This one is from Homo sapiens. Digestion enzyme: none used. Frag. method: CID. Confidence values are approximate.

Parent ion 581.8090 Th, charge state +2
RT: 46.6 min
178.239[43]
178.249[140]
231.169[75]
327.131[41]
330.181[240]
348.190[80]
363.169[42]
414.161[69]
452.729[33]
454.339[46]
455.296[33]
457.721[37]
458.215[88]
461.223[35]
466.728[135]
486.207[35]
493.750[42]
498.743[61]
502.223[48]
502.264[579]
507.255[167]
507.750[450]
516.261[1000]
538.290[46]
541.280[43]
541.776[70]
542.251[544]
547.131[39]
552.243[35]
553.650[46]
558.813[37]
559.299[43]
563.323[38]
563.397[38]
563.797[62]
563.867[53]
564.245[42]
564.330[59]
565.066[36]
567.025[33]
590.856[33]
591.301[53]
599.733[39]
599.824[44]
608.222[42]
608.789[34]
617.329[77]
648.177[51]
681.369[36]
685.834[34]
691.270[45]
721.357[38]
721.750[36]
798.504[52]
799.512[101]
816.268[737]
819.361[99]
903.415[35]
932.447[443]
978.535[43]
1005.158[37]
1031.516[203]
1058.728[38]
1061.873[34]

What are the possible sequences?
{"SPNDYNKLVL": 0.99}

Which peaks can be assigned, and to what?
b9++ = 516.261; b9-NH3++ = 507.750; b8 = 932.447; b9 = 1031.516; b9-H2O++ = 507.255; b8++ = 466.728; b7 = 819.361; b8-NH3++ = 458.215; y2 = 231.169; b4 = 414.161; y9++ = 538.290; y4-H2O = 454.339; b6 = 691.270; y8 = 978.535; PND internal = 327.131; b8-H2O++ = 457.721; NKLV internal = 455.296

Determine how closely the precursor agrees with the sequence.
Since the calculated m/z is 581.8088, the error works out to +0.4 ppm.

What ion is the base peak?
m/z 516.261 is due to b9++, that is, the first 9 residues (SPNDYNKLV), charge 2+.

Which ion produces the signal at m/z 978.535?
What appears at m/z 978.535 is y8, namely the last 8 residues (NDYNKLVL), charge 1+.